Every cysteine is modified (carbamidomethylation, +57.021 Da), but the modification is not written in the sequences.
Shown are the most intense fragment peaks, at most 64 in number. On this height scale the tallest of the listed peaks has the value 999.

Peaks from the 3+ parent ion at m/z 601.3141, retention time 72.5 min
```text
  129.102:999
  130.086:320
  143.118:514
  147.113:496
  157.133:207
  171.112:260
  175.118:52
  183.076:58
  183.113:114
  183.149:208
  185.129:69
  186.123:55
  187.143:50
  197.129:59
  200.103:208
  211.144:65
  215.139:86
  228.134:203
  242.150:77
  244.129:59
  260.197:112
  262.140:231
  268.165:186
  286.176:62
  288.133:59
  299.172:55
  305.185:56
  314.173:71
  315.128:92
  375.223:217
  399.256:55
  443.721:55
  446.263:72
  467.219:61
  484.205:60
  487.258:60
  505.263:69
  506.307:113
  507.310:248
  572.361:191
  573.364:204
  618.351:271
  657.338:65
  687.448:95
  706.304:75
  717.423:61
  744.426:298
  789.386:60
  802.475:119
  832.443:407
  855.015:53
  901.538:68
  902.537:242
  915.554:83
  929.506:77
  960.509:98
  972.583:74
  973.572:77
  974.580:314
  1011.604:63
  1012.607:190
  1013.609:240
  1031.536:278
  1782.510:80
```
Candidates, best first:
1) ALTIAGSDSGGGAGIQADIK | 90%
Elemental formula: C75H128N22O29 | Calculated monoisotopic mass: 1800.9218 Da | Precursor mass error: -0.7 ppm | Share of listed intensity explained: 34% | Backbone bonds with an ion: 9 of 19 | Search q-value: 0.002 | Protein: Hydroxymethylpyrimidine/phosphomethylpyrimidine kinase (thiD, O31620) | Organism: Bacillus subtilis | Measured neutral mass: 1800.920 Da | Residues the ladder does not order: A1-L2, A5-G10, G11-A13, G14-Q16
Fragment annotation: y1-H2O 129.10, y1-NH3 130.09, y1 147.11, a2 157.13, b2 185.13, y2 260.20, b3-H2O 268.17, b3 286.18, internal-GIQ 299.17, internal-QAD 315.13, y3 375.22, b4 399.26, y4 446.26, y7 744.43, y10 929.51
Further peaks fit a co-eluting peptide: GIAQDVLEASAK (2+), giving b2 171.11, b3 242.15, y5 505.26, y8 832.44, y10 1031.54

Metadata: The study's record names Escherichia coli and Bacillus subtilis subsp. subtilis 6051-HGW. Digestion enzyme: trypsin. MS2 spectra: HCD, acquired on Q Exactive Plus.